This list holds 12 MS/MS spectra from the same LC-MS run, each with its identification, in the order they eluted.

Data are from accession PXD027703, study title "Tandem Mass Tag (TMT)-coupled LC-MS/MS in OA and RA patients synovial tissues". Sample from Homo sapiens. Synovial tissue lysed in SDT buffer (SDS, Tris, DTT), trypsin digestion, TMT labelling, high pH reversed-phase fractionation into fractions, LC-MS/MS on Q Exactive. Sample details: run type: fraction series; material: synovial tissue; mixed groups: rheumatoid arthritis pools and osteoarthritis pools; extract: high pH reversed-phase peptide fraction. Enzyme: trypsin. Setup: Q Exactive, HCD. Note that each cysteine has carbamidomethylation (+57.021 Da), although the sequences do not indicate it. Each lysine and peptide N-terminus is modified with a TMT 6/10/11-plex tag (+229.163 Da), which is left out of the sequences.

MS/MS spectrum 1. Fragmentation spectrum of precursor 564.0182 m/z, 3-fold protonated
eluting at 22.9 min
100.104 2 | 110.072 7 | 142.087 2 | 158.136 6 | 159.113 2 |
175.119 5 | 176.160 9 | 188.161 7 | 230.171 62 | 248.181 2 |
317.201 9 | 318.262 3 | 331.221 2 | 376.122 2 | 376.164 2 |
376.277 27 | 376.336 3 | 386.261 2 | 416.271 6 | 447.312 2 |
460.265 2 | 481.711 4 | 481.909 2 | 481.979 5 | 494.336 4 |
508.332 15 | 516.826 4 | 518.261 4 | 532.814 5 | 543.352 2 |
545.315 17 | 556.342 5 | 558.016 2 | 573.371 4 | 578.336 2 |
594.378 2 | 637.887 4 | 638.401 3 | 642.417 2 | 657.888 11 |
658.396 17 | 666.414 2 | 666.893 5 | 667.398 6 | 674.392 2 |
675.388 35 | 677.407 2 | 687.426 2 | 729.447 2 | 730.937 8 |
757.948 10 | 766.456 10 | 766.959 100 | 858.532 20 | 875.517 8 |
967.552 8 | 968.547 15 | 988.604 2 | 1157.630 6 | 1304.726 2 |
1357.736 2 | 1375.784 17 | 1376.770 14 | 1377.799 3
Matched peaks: y(1) +K = 376.28 | y(3) +SD = 578.34 | y(4) +P = 675.39 | y(5)++ +K = 516.83 | y(6)++ +I = 573.37 | y(7)++ +E = 637.89 | y(8)++ +V = 687.43 | b(1) +S = 317.20 | b(2) +V = 416.27 | b(3) +E = 545.32 | b(4) +I = 658.40 | b(5)++ +K = 508.33 | b(8)++ +PSD = 657.89 | p-H2O+++ = 558.02 | whole tag = 230.17
Sequence: SVEIKPSDK
Confidence in the match: 0.99
PTMs: only the fixed ones | Precursor mass error: +2.7 ppm | Backbone bonds with an ion: 7 of 8

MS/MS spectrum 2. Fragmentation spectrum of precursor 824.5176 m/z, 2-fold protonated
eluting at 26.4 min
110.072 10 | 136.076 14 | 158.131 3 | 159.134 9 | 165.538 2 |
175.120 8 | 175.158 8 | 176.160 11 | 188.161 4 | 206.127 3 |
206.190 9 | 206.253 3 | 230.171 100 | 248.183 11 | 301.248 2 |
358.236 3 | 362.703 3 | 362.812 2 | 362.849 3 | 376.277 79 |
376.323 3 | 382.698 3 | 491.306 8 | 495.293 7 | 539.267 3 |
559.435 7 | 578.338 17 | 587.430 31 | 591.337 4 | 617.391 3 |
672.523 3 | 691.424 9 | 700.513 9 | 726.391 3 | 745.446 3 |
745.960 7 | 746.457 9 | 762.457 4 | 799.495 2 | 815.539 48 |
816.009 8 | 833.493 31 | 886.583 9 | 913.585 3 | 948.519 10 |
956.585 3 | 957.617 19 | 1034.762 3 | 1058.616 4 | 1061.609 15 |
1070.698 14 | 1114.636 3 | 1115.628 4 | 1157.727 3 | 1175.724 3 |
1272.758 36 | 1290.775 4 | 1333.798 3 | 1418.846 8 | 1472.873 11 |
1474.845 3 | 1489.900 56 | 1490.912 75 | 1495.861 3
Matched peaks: y(1) +K = 376.28 | y(2) +D = 491.31 | y(3) +S = 578.34 | y(4) +I = 691.42 | y(5) +A = 762.46 | y(6) +A = 833.49 | y(7) +D = 948.52 | y(8) +I = 1061.61 | b(1) +K = 587.43 | b(2) +I = 700.51 | b(3) +D = 815.54 | b(4) +A = 886.58 | b(5) +A = 957.62 | b(6) +I = 1070.70 | b(7) +S = 1157.73 | b(8) +D = 1272.76 | a(1) = 559.44 | a(2) = 672.52 | p-NH3++ = 816.01 | whole tag = 230.17
Sequence: KIDAAISDK
Confidence in the match: 0.99
PTMs: only the fixed ones | Precursor mass error: +1.9 ppm | Backbone bonds with an ion: 8 of 8

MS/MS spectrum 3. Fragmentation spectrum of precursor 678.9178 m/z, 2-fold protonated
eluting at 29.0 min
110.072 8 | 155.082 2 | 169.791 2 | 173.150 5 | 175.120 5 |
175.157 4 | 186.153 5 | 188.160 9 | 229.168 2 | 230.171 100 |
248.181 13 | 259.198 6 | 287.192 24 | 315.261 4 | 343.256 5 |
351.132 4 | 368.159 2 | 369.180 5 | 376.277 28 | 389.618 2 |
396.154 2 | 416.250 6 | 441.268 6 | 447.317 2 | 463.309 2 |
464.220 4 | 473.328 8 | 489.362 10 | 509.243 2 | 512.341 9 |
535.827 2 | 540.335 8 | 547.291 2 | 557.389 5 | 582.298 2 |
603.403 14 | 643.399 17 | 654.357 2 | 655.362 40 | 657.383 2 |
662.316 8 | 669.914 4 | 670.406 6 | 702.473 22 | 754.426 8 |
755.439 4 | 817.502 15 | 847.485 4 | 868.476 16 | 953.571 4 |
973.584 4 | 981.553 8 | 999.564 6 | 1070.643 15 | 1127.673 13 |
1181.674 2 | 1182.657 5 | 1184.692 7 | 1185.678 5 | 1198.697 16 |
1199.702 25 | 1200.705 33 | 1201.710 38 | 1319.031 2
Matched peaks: y(1) +K = 376.28 | y(2) +L = 489.36 | y(3) +N = 603.40 | y(4) +V = 702.47 | y(5) +D = 817.50 | y(7) +GV = 973.58 | y(8) +P = 1070.64 | y(8)++ = 535.83 | b(1) +G = 287.19 | b(3) +PG = 441.27 | b(4) +V = 540.34 | b(5) +D = 655.36 | b(6) +V = 754.43 | b(7) +N = 868.48 | b(8) +L = 981.55 | a(1) = 259.20 | a(4) = 512.34 | a(8) = 953.57 | p-H2O++ = 669.91 | p-NH3++ = 670.41 | int PGVD = 369.18 | whole tag = 230.17
Sequence: GPGVDVNLK
Confidence in the match: 0.99
PTMs: only the fixed ones | Precursor mass error: +2.4 ppm | Backbone bonds with an ion: 8 of 8

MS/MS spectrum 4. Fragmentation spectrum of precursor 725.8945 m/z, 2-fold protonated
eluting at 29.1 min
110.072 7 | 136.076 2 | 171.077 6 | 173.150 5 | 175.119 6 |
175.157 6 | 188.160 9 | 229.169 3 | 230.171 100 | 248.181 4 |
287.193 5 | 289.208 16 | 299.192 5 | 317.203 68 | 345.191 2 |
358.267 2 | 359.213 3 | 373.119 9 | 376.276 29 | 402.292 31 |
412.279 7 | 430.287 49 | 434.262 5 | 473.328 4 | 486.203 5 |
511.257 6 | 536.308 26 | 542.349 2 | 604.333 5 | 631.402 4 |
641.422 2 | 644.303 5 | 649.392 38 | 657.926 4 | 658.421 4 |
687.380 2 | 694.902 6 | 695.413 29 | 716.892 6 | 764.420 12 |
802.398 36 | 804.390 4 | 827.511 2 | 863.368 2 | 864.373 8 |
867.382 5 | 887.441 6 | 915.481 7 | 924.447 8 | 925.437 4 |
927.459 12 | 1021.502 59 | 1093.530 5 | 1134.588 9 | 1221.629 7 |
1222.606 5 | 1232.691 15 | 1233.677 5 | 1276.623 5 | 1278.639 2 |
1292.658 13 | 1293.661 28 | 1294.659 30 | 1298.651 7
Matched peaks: y(1) +K = 376.28 | y(2) +C = 536.31 | y(3) +I = 649.39 | y(4) +D = 764.42 | y(5) +C = 924.45 | y(6) +P = 1021.50 | y(6)++ = 511.26 | y(7) +L = 1134.59 | b(1) +S = 317.20 | b(2) +L = 430.29 | b(5) +PCD = 802.40 | b(6) +I = 915.48 | y(1)-H2O = 358.27 | b(2)-H2O = 412.28 | a(1) = 289.21 | a(2) = 402.29 | p-H2O++ = 716.89 | int PCD = 373.12 | int LPCD = 486.20 | whole tag = 230.17
Sequence: SLPCDICK
Confidence in the match: 0.99
PTMs: only the fixed ones | Precursor mass error: +1.3 ppm | Backbone bonds with an ion: 7 of 7

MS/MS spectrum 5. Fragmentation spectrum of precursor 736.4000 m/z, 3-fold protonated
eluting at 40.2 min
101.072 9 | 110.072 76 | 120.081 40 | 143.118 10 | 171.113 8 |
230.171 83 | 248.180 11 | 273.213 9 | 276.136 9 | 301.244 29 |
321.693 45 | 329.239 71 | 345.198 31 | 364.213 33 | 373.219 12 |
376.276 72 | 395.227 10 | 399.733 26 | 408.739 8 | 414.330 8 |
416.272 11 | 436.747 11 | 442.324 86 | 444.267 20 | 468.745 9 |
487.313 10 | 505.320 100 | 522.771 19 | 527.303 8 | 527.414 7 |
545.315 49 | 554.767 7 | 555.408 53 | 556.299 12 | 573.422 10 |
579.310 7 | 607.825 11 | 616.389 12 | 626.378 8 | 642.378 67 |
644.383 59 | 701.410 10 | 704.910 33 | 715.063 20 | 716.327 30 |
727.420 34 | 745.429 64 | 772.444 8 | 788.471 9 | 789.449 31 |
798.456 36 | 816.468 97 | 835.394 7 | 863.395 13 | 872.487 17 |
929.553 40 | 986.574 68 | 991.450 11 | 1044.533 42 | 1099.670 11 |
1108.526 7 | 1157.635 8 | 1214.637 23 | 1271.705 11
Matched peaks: y(1) +K = 376.28 | y(2) +E = 505.32 | y(3) +H = 642.38 | y(3)++ = 321.69 | y(4) +F = 789.45 | y(4)++ = 395.23 | y(5)++ +M[+15.9949] = 468.75 | y(7) +GD = 1108.53 | y(7)++ = 554.77 | b(1) +D = 345.20 | b(2) +V = 444.27 | b(3) +T = 545.32 | b(4) +V = 644.38 | b(5) +T = 745.43 | b(6) +A = 816.47 | b(7) +I = 929.55 | b(8) +G = 986.57 | b(11) +IGD = 1271.71 | y(2)-H2O = 487.31 | y(5)-CH4SO = 872.49 | y(5)-CH4SO++ = 436.75 | y(7)-CH4SO = 1044.53 | y(7)-CH4SO++ = 522.77 | y(9)-CH4SO = 1214.64 | b(3)-H2O = 527.30 | b(4)-H2O = 626.38 | b(5)-H2O = 727.42 | b(6)-H2O = 798.46 | a(2) = 416.27 | a(4) = 616.39 | a(6) = 788.47 | p-CH4SO+++ = 715.06 | int IG-CO = 143.12 | int IG = 171.11 | immonium H = 110.07 | immonium F = 120.08 | whole tag = 230.17
Sequence: DVTVTAIGIGDM[+15.9949]FHEK
Confidence in the match: 0.99
PTMs: oxidation on M12 | Precursor mass error: +3.3 ppm | Backbone bonds with an ion: 14 of 15

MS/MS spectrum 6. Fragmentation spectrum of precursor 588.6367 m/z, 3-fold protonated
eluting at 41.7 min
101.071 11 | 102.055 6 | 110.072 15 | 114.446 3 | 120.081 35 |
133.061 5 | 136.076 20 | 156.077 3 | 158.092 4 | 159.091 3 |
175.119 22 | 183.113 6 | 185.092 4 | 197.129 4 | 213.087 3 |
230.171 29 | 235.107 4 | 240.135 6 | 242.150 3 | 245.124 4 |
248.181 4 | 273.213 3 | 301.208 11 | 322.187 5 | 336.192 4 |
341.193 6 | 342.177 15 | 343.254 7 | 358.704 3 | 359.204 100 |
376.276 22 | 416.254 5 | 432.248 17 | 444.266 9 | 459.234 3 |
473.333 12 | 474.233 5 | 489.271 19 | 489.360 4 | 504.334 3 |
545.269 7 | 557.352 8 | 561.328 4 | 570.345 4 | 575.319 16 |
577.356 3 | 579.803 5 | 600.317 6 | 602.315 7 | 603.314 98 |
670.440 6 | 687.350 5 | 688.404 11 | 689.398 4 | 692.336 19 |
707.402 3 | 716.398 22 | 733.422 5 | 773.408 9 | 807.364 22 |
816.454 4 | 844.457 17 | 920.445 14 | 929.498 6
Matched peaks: y(1) +R = 175.12 | y(3) +PS = 359.20 | y(4) +D = 474.23 | y(5) +A = 545.27 | y(6) +F = 692.34 | y(7) +D = 807.36 | y(8) +I = 920.45 | b(1) +A = 301.21 | b(2) +M = 432.25 | b(3) +G = 489.27 | b(4) +N = 603.31 | b(5) +L = 716.40 | b(6) +Q = 844.46 | y(1)-NH3 = 158.09 | y(2)-NH3 = 245.12 | y(3)-H2O = 341.19 | y(3)-NH3 = 342.18 | a(1) = 273.21 | a(4) = 575.32 | a(5) = 688.40 | int PS = 185.09 | int DP = 213.09 | int LQ = 242.15 | immonium Q = 101.07 | immonium F = 120.08 | whole tag = 230.17
Sequence: AMGNLQIDFADPSR
Confidence in the match: 0.99
PTMs: only the fixed ones | Precursor mass error: +0.4 ppm | Backbone bonds with an ion: 12 of 13

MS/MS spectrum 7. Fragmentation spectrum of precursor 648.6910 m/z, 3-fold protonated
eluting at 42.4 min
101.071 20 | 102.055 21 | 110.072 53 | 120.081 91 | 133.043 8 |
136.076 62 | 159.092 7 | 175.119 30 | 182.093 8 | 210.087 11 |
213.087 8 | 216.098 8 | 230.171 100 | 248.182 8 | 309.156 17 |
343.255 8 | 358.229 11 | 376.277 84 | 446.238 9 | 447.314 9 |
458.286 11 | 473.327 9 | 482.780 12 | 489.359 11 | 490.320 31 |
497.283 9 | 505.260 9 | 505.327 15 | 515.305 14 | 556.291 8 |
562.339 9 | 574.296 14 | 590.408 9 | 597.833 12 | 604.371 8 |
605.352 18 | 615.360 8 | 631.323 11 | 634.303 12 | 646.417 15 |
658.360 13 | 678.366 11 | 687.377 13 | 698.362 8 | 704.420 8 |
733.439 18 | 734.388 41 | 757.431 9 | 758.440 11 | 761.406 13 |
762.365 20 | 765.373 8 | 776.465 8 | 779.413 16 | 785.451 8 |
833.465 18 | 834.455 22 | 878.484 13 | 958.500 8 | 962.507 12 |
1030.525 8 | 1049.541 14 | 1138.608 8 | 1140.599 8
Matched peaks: y(1) +K = 376.28 | y(4) +GVN = 646.42 | y(5) +S = 733.44 | y(8)++ +QSY = 556.29 | b(2) +FL = 490.32 | b(3) +D = 605.35 | b(4) +E = 734.39 | b(5) +V = 833.47 | y(6)-H2O = 878.48 | b(7)-H2O = 1030.53 | immonium Q = 101.07 | immonium E = 102.06 | immonium F = 120.08 | immonium Y = 136.08 | whole tag = 230.17
Sequence: FLDEVQSYSGVNK
Confidence in the match: 0.99
PTMs: only the fixed ones | Precursor mass error: +5.4 ppm | Backbone bonds with an ion: 7 of 12

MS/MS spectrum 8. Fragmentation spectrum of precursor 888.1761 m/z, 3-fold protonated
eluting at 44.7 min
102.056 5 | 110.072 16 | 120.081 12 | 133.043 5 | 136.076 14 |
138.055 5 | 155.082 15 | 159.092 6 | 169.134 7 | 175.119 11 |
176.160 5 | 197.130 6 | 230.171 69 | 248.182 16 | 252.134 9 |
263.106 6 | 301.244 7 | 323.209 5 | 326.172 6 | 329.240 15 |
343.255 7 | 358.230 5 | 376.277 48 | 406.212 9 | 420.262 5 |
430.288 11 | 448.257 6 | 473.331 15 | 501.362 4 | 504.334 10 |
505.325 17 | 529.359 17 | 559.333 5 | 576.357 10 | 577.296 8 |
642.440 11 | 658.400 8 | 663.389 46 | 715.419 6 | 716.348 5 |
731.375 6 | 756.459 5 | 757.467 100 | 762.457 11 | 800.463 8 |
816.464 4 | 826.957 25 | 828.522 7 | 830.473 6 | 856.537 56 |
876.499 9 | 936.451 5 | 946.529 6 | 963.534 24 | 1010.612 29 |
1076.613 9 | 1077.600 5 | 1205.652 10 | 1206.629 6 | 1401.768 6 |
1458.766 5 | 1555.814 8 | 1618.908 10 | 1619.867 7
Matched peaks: y(1) +K = 376.28 | y(2) +E = 505.33 | y(3) +A = 576.36 | y(4) +S = 663.39 | y(5) +V = 762.46 | y(6) +N = 876.50 | y(7) +S = 963.53 | y(8) +I = 1076.61 | y(9) +E = 1205.65 | y(14)++ = 826.96 | b(1) +V = 329.24 | b(2) +T = 430.29 | b(3) +V = 529.36 | b(4) +L = 642.44 | b(5) +D = 757.47 | b(6) +V = 856.54 | b(8) +PG = 1010.61 | y(3)-NH3 = 559.33 | a(1) = 301.24 | a(3) = 501.36 | int PG = 155.08 | int VP-CO = 169.13 | int VP = 197.13 | int PGP = 252.13 | int PVE = 326.17 | int PGPPG = 406.21 | int PPGPV = 448.26 | int PPGPVE = 577.30 | immonium E = 102.06 | whole tag = 230.17
Sequence: VTVLDVPGPPGPVEISNVSAEK
Confidence in the match: 0.99
PTMs: only the fixed ones | Precursor mass error: +2.6 ppm | Backbone bonds with an ion: 16 of 21

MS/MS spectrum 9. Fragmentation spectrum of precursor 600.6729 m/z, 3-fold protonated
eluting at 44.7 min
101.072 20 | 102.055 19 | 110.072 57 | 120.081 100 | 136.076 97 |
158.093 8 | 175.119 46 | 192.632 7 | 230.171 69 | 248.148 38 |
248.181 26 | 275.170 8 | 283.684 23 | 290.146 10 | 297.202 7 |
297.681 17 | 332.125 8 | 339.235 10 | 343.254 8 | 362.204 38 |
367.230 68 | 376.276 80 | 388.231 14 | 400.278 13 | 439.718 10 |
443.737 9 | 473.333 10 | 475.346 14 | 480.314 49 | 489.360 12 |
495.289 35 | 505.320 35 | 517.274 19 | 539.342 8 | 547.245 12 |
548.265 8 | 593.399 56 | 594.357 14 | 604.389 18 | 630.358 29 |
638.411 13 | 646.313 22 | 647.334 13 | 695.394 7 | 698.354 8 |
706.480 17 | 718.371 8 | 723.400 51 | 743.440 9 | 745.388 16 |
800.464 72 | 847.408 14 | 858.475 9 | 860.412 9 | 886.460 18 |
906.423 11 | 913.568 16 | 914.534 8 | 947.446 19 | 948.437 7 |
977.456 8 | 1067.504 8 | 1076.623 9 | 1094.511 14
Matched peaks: y(1) +R = 175.12 | y(2) +D = 290.15 | y(4) +QE = 547.25 | y(5) +V = 646.31 | y(6) +V = 745.39 | y(7) +D = 860.41 | y(8) +S = 947.45 | y(9) +F = 1094.51 | b(1) +H = 367.23 | b(2) +I = 480.31 | b(3) +L = 593.40 | b(3)++ = 297.20 | b(4) +I = 706.48 | y(1)-NH3 = 158.09 | a(1) = 339.24 | immonium Q = 101.07 | immonium E = 102.06 | immonium H = 110.07 | immonium F = 120.08 | whole tag = 230.17
Sequence: HILIFSDVVQEDR
Confidence in the match: 0.90
PTMs: only the fixed ones | Precursor mass error: +10.5 ppm | Backbone bonds with an ion: 11 of 12
Another precursor seems to contribute: HQVEYLGLLENVR [z=3] - y(3) = 388.23 | b(2) = 495.29 | y(4) = 517.27 | b(3) = 594.36 | y(5) = 630.36 | b(4) = 723.40 | y(6) = 743.44 | y(7) = 800.46 | b(5) = 886.46

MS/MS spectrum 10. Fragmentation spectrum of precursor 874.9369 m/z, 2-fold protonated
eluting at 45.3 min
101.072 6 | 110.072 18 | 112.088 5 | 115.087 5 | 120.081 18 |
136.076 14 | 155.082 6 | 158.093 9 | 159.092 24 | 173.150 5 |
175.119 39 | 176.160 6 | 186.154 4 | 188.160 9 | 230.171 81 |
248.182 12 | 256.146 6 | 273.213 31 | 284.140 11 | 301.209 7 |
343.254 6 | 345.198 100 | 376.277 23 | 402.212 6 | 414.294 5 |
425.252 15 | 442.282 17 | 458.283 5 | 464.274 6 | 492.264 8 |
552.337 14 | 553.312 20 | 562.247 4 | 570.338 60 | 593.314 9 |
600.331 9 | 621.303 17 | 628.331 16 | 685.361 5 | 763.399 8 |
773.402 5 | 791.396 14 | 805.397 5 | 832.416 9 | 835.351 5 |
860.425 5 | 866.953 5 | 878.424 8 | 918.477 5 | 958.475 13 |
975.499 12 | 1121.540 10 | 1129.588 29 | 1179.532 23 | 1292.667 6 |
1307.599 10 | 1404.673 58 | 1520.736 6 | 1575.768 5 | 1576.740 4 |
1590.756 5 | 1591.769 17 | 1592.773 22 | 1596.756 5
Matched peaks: y(1) +R = 175.12 | y(4) +PGL = 442.28 | y(5) +Q = 570.34 | y(6) +D = 685.36 | y(8) +SW = 958.48 | y(9) +Y = 1121.54 | y(11) +PW = 1404.67 | b(1) +D = 345.20 | b(3) +PW = 628.33 | b(4) +Y = 791.40 | b(5) +S = 878.42 | b(7) +WD = 1179.53 | b(8) +Q = 1307.60 | y(1)-NH3 = 158.09 | y(4)-NH3 = 425.25 | y(5)-NH3 = 553.31 | a(3) = 600.33 | a(4) = 763.40 | int PG = 155.08 | int PW-CO = 256.15 | int PW = 284.14 | immonium Q = 101.07 | immonium R-NH3 = 112.09 | immonium Y = 136.08 | immonium W = 159.09 | whole tag = 230.17
Sequence: DPWYSWDQPGLR
Confidence in the match: 0.99
PTMs: only the fixed ones | Precursor mass error: +4.1 ppm | Backbone bonds with an ion: 8 of 11
Another precursor seems to contribute: DFEPSLGPVCPFR [z=2] - b(2) = 492.26 | b(5) = 805.40 | y(7) = 832.42 | b(6) = 918.48 | b(7) = 975.50 | y(10) = 1129.59 | b(12) = 1575.77

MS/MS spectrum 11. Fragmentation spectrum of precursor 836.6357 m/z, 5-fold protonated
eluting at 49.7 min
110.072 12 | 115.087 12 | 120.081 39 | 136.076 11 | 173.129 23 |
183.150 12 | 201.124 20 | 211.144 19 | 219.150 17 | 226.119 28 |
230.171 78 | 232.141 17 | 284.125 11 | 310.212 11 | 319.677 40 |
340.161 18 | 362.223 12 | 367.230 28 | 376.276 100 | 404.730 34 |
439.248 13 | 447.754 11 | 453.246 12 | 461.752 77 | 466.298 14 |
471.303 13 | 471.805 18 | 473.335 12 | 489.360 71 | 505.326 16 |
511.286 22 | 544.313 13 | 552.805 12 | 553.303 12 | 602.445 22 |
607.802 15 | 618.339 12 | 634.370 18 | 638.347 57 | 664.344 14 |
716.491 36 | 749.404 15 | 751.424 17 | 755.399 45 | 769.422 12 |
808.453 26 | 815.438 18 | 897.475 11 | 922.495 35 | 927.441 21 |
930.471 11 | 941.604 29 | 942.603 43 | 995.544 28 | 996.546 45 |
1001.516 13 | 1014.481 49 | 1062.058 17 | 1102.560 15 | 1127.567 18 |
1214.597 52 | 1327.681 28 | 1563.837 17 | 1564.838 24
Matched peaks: y(2) +GR = 232.14 | y(5) +CII = 618.34 | y(6) +H = 755.40 | y(8) +GD = 927.44 | y(9) +S = 1014.48 | y(10) +L = 1127.57 | y(11) +S = 1214.60 | y(11)++ = 607.80 | y(12) +I = 1327.68 | y(12)++ = 664.34 | b(1) +H = 367.23 | b(2) +V = 466.30 | b(4) +GD = 638.35 | b(4)++ = 319.68 | b(5) +L = 751.42 | b(6) +G = 808.45 | b(6)++ = 404.73 | b(7) +N = 922.50 | b(7)++ = 461.75 | b(8)++ +V = 511.29 | b(17)++ = 1062.06 | b(9)-H2O++ = 552.81 | b(16)-H2O++ = 995.54 | int VT-CO = 173.13 | int VT = 201.12 | immonium H = 110.07 | whole tag = 230.17 | b(9)-H2O++ isotope = 553.30
Sequence: HVGDLGNVTADKDGVADVSIEDSVISLSGDHCIIGR
Confidence in the match: 0.90
PTMs: only the fixed ones | Precursor mass error: +2.4 ppm | Backbone bonds with an ion: 16 of 35

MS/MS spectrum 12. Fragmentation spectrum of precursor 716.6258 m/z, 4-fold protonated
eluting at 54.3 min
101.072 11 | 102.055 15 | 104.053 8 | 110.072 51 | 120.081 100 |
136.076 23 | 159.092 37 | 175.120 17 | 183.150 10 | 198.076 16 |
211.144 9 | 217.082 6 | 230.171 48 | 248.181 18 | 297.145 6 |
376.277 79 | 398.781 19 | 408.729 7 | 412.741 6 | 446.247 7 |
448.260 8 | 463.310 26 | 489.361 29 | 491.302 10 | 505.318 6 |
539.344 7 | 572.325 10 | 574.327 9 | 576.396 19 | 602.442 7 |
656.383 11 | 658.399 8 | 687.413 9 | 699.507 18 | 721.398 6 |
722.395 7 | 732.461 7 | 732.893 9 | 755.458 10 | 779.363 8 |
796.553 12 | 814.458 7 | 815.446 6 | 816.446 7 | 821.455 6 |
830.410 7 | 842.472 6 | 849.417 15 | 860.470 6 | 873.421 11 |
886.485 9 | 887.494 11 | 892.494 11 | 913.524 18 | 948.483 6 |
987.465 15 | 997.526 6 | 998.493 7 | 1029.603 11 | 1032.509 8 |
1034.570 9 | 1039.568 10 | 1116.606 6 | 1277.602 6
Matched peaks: y(1) +K = 376.28 | y(2) +L = 489.36 | y(3) +L = 602.44 | y(4) +P = 699.51 | y(5) +P = 796.55 | y(5)++ = 398.78 | b(3) +DQV = 572.33 | b(6) +GED = 873.42 | b(7) +N = 987.47 | immonium Q = 101.07 | immonium E = 102.06 | immonium F = 120.08 | immonium W = 159.09 | whole tag = 230.17
Sequence: DQVGEDNWQQFSEQFPPLLK
Confidence in the match: 0.90
PTMs: only the fixed ones | Precursor mass error: +5.1 ppm | Backbone bonds with an ion: 8 of 19